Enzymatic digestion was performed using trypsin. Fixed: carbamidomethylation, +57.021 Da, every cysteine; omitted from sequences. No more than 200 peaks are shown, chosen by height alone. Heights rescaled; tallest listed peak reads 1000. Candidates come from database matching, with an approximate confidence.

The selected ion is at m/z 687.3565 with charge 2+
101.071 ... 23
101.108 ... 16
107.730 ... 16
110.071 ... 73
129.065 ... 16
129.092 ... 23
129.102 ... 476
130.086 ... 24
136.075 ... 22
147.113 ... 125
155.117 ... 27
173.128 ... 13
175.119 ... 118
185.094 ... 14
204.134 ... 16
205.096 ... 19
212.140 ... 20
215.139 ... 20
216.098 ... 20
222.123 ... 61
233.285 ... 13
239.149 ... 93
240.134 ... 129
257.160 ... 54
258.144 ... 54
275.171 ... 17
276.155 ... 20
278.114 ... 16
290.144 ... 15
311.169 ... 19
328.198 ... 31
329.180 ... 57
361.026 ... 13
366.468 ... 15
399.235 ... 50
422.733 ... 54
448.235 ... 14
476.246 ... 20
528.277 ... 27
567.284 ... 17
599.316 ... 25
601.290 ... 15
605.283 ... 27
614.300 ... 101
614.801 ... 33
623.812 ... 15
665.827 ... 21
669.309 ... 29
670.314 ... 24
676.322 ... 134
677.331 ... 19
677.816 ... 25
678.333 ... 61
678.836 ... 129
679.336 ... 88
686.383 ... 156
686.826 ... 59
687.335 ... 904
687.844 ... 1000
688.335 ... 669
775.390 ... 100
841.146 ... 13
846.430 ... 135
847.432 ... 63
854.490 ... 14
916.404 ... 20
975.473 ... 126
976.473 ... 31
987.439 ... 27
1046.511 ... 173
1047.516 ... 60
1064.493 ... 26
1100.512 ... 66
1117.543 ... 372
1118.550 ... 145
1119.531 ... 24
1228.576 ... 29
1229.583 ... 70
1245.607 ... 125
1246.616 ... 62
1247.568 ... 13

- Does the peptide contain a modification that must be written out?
  No modification to report.

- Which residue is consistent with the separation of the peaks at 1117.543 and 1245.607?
  The difference is 128.064, which corresponds to glutamine (Q), residue mass 128.059.

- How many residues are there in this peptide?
  Residue count: 13.

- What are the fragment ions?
  175.119: y1 +R; 476.246: y4 +EAT; 605.283: y5 +E; 676.322: y6 +A; 775.390: y7 +V; 846.430: y8 +A; 975.473: y9 +E; 1046.511: y10 +A; 1117.543: y11 +A; 1245.607: y12 +Q; 257.160: b2 +KQ; 328.198: b3 +A; 399.235: b4 +A; 528.277: b5 +E; 599.316: b6 +A; 1100.512: y11-NH3; 1228.576: y12-NH3; 614.300: y12-H2O++; 239.149: b2-H2O; 240.134: b2-NH3; 311.169: b3-NH3; 101.108: a1; 678.836: p-NH3++; 101.071: Q immonium; 614.801: y12-H2O++ isotope; 677.331: y6 isotope; 679.336: p-NH3++ isotope; 847.432: y8 isotope; 976.473: y9 isotope; 1047.516: y10 isotope; 1118.550: y11 isotope; 1246.616: y12 isotope

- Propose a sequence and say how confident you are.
  KQAAEAVAEEATR (99%)

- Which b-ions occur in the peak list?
  b2, b3, b4, b5 and b6.

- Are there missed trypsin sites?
  1 missed, following K1.

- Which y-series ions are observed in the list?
  y1, y4, y5, y6, y7, y8, y9, y10, y11 and y12.